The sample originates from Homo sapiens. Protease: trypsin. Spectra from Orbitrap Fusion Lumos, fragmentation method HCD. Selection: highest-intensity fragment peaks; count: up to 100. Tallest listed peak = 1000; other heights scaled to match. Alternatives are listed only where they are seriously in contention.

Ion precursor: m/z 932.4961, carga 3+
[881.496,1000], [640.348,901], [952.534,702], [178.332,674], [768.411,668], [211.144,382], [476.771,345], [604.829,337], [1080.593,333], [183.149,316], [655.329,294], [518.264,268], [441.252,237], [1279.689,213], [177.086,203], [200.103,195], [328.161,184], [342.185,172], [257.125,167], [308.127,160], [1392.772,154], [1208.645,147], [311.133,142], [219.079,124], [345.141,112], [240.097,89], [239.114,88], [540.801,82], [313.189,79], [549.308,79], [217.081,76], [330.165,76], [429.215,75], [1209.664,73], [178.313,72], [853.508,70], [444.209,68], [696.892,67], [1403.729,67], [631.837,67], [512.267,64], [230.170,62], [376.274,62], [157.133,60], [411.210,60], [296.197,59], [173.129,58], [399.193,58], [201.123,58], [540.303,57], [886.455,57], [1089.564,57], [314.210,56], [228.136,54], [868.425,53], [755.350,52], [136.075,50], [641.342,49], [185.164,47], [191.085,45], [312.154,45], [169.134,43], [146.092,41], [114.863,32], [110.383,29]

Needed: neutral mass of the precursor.
It is 2794.466 Da, since (m/z − 1.00728) × 3 gives that value.

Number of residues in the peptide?
A total of 23 residues.

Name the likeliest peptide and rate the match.
(+229.16)-FYDLLAQQAILSLESEQVPLMSA, probability 0.99

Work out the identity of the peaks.
ion	m/z
immonium Y	136.075
y2	177.086
intact tag	230.170
int(ILS-H2O)	296.197
y3	308.127
int(SLE-H2O)	312.154
int(LAQ)	313.189
int(ILS)	314.210
int(AQQ)	328.161
int(SLE)	330.165
int(PLM)	342.185
int(SEQ)	345.141
int(PLMS)	429.215
int(VPLM)	441.252
int(SEQV)	444.209
y5	518.264
b2	540.303
b3	655.329
b4	768.411
a5	853.508
b5	881.496
b6	952.534
b7	1080.593
b8	1208.645
b9	1279.689
b10	1392.772

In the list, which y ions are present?
y2, y3 and y5.

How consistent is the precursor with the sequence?
The error is 0.0 ppm relative to the theoretical m/z of 932.4961.